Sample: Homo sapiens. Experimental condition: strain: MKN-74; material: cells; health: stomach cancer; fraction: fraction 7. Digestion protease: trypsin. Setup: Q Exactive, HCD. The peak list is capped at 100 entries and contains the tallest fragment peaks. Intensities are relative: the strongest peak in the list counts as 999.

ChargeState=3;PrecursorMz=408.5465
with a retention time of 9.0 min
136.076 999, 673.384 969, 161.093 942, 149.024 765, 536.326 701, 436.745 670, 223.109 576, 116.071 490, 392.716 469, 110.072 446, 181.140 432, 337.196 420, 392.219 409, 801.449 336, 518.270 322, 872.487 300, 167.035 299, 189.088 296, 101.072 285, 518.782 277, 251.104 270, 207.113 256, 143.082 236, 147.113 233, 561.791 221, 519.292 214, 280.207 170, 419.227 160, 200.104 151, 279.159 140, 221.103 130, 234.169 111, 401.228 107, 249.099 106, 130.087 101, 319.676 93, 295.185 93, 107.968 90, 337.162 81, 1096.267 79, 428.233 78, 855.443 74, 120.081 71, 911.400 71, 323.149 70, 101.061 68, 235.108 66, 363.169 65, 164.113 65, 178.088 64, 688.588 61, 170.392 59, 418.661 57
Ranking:
- TSYAQHQQVR(+6.02) (confident, 99%)
Modified residues: a heavy SILAC label on R10
Monoisotopic mass: 1222.6150 Da
Precursor mass error: +2.2 ppm
Explained intensity: 70%
Bonds covered: 8 of 9
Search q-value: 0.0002
Protein match: Small ribosomal subunit protein eS1 (RPS3A, P61247)
Protein positions: 153-162
Precursor neutral mass: 1222.618 Da
Residues whose order the peaks leave open: none
Interpreted peaks:
101.07  Q immonium
110.07  H immonium
136.08  Y immonium
161.09  a_2
164.11  y_1-NH3
181.14  y_1
189.09  b_2
200.10  internal AQ
207.11  internal YA-CO
223.11  internal SY-CO
235.11  internal YA
251.10  internal SY
280.21  y_2
337.16  internal AQH
337.20  y_5++
363.17  internal YAQ
392.72  y_6-NH3++
401.23  y_6++
428.23  y_7-NH3++
436.75  y_7++
518.27  y_8++
519.29  y_4-NH3
536.33  y_4
561.79  y_9++
673.38  y_5
801.45  y_6
855.44  y_7-NH3
872.49  y_7